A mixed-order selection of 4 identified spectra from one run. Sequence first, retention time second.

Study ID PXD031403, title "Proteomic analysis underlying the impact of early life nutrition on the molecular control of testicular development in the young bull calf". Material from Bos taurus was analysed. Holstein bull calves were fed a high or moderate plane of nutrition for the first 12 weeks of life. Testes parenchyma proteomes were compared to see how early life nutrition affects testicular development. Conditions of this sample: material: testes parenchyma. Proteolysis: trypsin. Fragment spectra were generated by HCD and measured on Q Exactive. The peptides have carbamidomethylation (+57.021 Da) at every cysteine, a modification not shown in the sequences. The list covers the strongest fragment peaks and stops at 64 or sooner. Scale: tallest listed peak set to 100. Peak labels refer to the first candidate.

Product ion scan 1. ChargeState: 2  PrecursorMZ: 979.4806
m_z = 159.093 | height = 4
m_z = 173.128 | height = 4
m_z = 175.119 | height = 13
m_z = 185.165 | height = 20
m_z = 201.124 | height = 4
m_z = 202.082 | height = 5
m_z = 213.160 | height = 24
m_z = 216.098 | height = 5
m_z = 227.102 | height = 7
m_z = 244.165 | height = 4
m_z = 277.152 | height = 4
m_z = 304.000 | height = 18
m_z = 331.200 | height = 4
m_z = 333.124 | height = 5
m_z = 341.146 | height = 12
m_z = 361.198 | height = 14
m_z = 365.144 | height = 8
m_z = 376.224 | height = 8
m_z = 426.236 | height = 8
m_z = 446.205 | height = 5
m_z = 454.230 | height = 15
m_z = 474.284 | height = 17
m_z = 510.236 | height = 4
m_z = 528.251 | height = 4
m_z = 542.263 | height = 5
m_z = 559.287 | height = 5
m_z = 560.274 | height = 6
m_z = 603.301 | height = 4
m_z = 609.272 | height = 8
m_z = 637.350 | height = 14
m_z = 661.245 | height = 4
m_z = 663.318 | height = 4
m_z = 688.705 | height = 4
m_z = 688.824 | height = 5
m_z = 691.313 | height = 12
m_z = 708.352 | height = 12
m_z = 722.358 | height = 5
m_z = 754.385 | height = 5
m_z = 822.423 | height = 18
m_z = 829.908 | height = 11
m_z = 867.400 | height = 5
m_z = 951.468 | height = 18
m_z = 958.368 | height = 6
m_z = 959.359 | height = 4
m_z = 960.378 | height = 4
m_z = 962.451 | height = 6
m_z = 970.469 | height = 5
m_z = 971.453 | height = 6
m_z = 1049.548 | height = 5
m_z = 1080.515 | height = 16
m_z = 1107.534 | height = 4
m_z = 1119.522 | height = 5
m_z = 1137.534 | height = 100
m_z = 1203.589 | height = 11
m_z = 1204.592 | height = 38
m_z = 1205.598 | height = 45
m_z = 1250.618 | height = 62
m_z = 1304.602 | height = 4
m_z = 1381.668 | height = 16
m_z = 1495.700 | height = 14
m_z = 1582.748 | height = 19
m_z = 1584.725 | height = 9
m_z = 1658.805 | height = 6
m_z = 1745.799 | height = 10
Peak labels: y9 at 1137.534 | y10 at 1250.618 | b2 at 213.160 | a2 at 185.165 | y13 at 1582.748 | y7 at 951.468 | y6 at 822.423 | y3 at 474.284 | y11 at 1381.668 | y8 at 1080.515 | y2 at 361.198 | y4 at 637.350 | y12 at 1495.700 | y1 at 175.119 | b6-NH3 at 691.313 | y14 at 1745.799 | internal-YSN at 365.144 | b3 at 376.224 | b5-NH3 at 560.274 | precursor-H2O^2+ at 970.469 | internal-SN at 202.082 | internal-SNML at 446.205 | internal-SNM at 333.124 | b5-H2O at 559.287 | W immonium at 159.093
Best match: VLYSNMLGEENAYLWR
Chance of being right: 99%
Eluted at 96.1 min

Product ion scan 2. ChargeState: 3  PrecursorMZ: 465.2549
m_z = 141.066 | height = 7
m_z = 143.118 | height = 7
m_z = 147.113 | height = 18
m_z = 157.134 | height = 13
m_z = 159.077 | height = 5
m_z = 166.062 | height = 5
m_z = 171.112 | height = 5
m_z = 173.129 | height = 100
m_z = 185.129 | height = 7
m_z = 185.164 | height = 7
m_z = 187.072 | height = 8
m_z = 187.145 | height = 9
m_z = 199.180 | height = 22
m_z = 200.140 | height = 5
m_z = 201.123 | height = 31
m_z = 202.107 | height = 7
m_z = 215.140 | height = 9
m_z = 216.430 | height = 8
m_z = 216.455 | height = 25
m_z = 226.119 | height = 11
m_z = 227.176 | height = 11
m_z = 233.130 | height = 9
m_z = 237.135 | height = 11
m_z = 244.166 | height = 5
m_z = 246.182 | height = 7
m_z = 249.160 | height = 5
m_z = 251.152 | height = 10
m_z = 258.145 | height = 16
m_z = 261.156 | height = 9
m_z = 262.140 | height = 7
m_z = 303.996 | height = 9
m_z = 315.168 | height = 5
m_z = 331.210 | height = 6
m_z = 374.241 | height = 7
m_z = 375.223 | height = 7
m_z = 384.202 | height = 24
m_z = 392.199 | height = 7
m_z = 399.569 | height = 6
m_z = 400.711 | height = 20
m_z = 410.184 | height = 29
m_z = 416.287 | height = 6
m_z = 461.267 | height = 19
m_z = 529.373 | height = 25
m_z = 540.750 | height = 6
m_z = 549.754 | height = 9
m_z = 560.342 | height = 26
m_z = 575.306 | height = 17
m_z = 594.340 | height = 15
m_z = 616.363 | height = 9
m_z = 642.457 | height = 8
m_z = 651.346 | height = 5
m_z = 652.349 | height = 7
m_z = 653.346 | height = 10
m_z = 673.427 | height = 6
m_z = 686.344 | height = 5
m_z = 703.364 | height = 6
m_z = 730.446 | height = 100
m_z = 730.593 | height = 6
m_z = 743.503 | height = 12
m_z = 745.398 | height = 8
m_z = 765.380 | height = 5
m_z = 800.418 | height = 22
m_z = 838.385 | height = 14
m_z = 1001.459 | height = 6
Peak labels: b3 at 384.202 | y7 at 800.418 | y7^2+ at 400.711 | y1 at 147.113 | y5 at 575.306 | b5 at 594.340 | b2 at 237.135 | y3 at 375.223 | y7-NH3^2+ at 392.199 | y2 at 262.140 | y6 at 703.364 | y6-NH3 at 686.344
Best match: VHFPIPQAEIDK
Chance of being right: 99%
Another precursor seems to contribute: ADTLLAVVK [z=2] - b2 at 187.072 | y2 at 246.182 | y4 at 416.287 | y5 at 529.373 | y6 at 642.457 | y7 at 743.503
Eluted at 63.8 min

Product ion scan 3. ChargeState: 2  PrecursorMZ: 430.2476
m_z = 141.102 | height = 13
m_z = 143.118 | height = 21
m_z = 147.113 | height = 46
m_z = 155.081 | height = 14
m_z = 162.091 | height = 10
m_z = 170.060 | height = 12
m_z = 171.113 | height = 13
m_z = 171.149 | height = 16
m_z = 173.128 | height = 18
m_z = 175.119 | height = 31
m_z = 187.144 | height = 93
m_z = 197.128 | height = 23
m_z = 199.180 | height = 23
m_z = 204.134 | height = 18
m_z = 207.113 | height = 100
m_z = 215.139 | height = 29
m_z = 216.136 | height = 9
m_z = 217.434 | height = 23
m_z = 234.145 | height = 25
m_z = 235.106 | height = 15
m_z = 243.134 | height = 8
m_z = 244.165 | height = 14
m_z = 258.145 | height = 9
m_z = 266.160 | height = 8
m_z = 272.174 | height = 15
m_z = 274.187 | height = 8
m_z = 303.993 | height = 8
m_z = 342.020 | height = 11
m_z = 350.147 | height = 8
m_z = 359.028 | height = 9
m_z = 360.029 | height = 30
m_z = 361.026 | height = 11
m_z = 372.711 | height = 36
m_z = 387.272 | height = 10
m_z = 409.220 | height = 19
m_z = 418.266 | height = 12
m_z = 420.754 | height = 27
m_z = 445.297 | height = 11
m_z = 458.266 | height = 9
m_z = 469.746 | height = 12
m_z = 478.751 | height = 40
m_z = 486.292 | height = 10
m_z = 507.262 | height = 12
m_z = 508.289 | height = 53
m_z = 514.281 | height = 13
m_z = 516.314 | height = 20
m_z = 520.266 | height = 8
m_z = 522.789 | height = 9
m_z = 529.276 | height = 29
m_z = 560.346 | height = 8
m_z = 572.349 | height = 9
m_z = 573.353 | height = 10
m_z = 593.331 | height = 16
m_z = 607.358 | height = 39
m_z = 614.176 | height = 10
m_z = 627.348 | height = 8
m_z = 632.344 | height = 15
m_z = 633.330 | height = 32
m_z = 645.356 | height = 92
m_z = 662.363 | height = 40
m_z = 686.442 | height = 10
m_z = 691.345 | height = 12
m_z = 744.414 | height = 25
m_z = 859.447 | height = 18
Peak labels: a2 at 187.144 | y5 at 645.356 | y1 at 175.119 | b2 at 215.139 | b2-H2O at 197.128 | y4 at 516.314 | y3 at 387.272 | y2 at 274.187 | y5-H2O at 627.348
Best match: TLEEIVR
Chance of being right: 98%
Another precursor seems to contribute: SFTPDHVVYAR [z=3] - b2 at 235.106 | y3 at 409.220 | y4 at 508.289 | y5 at 607.358 | y6 at 744.414 | y7 at 859.447
Eluted at 43.0 min

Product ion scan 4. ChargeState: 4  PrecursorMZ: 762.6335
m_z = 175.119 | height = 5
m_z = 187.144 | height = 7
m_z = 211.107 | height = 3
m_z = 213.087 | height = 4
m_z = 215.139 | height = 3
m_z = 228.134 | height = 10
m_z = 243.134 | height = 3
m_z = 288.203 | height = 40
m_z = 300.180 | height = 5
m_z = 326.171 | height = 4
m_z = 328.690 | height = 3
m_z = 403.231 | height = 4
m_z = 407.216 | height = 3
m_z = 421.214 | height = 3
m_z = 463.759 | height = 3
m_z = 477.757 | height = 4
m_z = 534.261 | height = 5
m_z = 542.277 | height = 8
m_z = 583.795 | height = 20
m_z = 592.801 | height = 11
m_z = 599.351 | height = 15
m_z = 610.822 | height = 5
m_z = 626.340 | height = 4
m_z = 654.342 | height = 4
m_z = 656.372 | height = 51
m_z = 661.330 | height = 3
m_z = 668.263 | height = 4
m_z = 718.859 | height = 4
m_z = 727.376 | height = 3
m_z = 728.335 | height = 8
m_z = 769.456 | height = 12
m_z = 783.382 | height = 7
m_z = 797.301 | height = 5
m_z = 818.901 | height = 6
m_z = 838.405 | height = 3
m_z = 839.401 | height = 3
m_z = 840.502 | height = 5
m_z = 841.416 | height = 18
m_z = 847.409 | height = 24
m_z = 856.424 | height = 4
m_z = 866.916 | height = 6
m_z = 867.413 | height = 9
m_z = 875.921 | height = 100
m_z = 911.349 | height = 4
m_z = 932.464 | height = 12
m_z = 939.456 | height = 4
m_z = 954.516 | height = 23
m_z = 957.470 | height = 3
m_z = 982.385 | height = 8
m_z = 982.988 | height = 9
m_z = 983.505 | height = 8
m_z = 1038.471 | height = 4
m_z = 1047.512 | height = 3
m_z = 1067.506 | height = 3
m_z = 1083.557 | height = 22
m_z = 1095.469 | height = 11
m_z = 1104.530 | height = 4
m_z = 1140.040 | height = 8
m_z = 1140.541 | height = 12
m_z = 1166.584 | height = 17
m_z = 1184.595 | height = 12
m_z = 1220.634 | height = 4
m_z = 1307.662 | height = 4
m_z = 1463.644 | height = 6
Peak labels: y17^2+ at 875.921 | y6 at 656.372 | y2 at 288.203 | y16^2+ at 847.409 | b9 at 1083.557 | b10-H2O^2+ at 583.795 | b7 at 841.416 | b10-H2O at 1166.584 | y5 at 599.351 | b21^2+ iso1 at 1140.541 | b10 at 1184.595 | y7 at 769.456 | y18^2+ at 932.464 | b10^2+ at 592.801 | b2 at 228.134 | y17-NH3^2+ at 867.413 | b6 at 728.335 | b9^2+ at 542.277 | b21^2+ at 1140.040 | internal-TL-CO at 187.144 | y14^2+ at 783.382 | y15^2+ at 818.901 | y17-H2O^2+ at 866.916 | y11^2+ at 610.822 | y5^2+ at 300.180 | y8 at 840.502 | y1 at 175.119 | y3 at 403.231 | y11 at 1220.634 | y12^2+ at 654.342 | b8^2+ at 477.757 | y12 at 1307.662 | y13^2+ at 718.859 | b2-NH3 at 211.107 | y6^2+ at 328.690 | internal-LE at 243.134 | y16-H2O^2+ at 838.405 | internal-TL at 215.139 | b7^2+ at 421.214
Best match: VQEYHALLETLGGAEESHENAIGPVDLR
Chance of being right: 99%
Eluted at 88.4 min